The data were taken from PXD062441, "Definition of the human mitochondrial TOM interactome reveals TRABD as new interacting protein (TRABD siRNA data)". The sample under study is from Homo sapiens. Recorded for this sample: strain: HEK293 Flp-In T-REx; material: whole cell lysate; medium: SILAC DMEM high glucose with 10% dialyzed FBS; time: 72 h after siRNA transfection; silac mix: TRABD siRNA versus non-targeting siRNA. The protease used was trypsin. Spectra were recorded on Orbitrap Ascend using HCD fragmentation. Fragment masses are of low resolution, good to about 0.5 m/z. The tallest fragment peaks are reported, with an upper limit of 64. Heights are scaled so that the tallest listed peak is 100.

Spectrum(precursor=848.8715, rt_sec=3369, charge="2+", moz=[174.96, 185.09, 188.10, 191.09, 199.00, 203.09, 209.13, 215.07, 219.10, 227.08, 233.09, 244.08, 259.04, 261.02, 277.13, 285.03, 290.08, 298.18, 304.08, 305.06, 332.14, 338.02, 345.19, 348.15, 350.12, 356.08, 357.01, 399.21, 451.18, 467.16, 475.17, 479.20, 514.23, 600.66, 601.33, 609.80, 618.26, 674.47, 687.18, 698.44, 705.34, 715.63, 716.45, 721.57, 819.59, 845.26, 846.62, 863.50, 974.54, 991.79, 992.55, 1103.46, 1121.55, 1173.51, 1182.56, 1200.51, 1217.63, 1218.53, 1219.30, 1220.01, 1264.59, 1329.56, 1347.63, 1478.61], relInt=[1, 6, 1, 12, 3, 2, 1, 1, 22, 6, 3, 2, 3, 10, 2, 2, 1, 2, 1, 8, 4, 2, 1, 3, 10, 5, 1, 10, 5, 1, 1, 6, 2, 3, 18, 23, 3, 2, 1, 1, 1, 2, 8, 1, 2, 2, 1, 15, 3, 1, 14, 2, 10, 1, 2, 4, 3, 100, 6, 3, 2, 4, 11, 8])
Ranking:
* FAMEPEEFDSDTLR(+10.01), probability 99%
Error: -2.4 ppm
From protein: Protein disulfide-isomerase A4 (PDIA4, P13667)
Location: 486-499
Protein's organism: Homo sapiens
Observed mass: 1695.728 Da
Stretches of unproven order: F1-A2
Fragment annotation: {"y1": 185.09, "a2": 191.09, "b2": 219.10, "y2": 298.18, "b3-H2O": 332.14, "b3": 350.12, "y3": 399.21, "a4": 451.18, "b4": 479.20, "y4": 514.23, "y5": 601.33, "y10²⁺": 609.80, "b6": 705.34, "y6": 716.45, "y7": 863.50, "y8-H2O": 974.54, "y8": 992.55, "y9-H2O": 1103.46, "y9": 1121.55, "y10-H2O": 1200.51, "y10": 1218.53, "y11-H2O": 1329.56, "y11": 1347.63, "y12": 1478.61}